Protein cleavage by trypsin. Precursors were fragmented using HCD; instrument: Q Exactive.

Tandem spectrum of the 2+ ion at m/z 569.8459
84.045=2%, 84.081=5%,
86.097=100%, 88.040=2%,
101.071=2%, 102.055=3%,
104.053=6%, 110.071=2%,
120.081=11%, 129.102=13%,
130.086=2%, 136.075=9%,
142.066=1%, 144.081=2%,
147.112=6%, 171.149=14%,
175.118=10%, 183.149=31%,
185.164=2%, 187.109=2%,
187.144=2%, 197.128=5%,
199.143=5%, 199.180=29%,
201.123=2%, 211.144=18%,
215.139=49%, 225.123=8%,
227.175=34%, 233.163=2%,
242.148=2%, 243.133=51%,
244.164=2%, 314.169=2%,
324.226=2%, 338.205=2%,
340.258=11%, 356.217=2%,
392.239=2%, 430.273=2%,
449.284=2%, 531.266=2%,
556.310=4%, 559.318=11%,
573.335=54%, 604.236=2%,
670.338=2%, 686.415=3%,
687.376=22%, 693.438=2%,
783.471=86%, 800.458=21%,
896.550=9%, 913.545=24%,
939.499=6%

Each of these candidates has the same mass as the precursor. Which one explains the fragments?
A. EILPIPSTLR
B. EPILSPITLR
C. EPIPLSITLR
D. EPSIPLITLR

It's A: EILPIPSTLR. Matched b and y ions by option: 8 for A, 2 for B, 1 for C and 1 for D.

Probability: 0.99
Fragment assignments: 86.10 -> immonium L/I, 783.47 -> y7, 573.34 -> y5, 243.13 -> b2, 215.14 -> a2, 183.15 -> int. LP-CO, 211.14 -> int. LP, 175.12 -> y1, 896.55 -> y8, 225.12 -> b2-H2O, 556.31 -> y5-NH3, 102.06 -> a1, 686.42 -> y6, 324.23 -> int. ILP, 338.21 -> b3-H2O, 84.05 -> immonium E-H2O, 392.24 -> y7++, 356.22 -> b3
Likely also present: ILLLQEAALR [z=2] - 227.18 -> b2, 340.26 -> b3, 430.27 -> y4, 559.32 -> y5, 687.38 -> y6, 800.46 -> y7, 913.55 -> y8